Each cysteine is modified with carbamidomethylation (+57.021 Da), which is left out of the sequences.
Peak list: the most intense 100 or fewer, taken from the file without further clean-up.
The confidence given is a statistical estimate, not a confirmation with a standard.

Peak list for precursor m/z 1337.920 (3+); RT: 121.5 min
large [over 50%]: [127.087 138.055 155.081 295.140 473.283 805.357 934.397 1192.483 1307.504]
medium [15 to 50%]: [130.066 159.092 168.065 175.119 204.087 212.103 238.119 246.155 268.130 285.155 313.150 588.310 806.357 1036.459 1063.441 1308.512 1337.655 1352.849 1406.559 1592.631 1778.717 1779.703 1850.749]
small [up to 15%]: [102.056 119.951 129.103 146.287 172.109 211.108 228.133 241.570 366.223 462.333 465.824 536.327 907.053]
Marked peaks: {"102.056": "imm(E)", "127.087": "a2", "155.081": "b2", "159.092": "imm(W)", "175.119": "y1", "212.103": "b3", "228.133": "internal-QV", "246.155": "y2", "285.155": "a4", "295.140": "b4-H2O", "313.150": "b4", "473.283": "y4", "588.310": "y5", "805.357": "y7", "806.357": "y7 M+1", "934.397": "y8", "1063.441": "y9", "1192.483": "y10", "1307.504": "y11", "1308.512": "y11 M+1", "1406.559": "y12", "1592.631": "y14", "1778.717": "y16"}
Putative peptide: GPGTPGPVARPSYSSFTQGDSWGEGEVDEEEGCDQVAR picked at isotope +1
Match confidence: highly likely
Modifications: only the fixed ones; Molecular formula: C168H248N48O65S; Share of listed intensity explained: 68%; Bond coverage: 15 of 37; Protein match: ADP-ribosylation factor-like protein 6-interacting protein 6 (ARL6IP6, Q8N6S5); Organism: Homo sapiens; Observed mass: 4010.738 Da (M+1 peak)

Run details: The specimen is from Homo sapiens. The study maps proteome changes in primary human peripheral blood mononuclear cells upon inflammatory stimulation and subsequent dexamethasone treatment. This dataset holds the nuclear protein fraction of untreated control cells from three donors, each split into four fractions and measured twice. Conditions of this sample: material: peripheral blood mononuclear cells; treatment: untreated control; extract: nuclear proteins; method: Q Exactive LC-MS/MS. Digested with trypsin. Which fragmentation method? HCD.